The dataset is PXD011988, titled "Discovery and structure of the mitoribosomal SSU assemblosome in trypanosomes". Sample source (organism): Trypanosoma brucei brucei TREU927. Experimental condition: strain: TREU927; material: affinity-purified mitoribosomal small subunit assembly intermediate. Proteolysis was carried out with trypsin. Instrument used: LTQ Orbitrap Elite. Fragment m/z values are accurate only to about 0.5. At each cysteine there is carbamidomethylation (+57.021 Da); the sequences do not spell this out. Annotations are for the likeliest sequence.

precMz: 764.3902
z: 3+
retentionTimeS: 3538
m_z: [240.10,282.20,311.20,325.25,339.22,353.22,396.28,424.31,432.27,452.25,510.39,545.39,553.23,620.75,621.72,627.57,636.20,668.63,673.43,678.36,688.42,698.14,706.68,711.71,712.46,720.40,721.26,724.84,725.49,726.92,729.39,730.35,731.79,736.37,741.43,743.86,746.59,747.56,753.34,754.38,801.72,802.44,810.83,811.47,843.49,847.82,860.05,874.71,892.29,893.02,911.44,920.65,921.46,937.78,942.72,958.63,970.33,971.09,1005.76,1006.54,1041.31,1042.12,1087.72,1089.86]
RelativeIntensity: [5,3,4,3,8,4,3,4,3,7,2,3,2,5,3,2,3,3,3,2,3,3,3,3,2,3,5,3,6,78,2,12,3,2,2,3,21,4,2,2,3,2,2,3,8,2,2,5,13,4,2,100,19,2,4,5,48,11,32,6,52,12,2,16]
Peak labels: none
Match: unassigned
Measured neutral mass: 2290.149 Da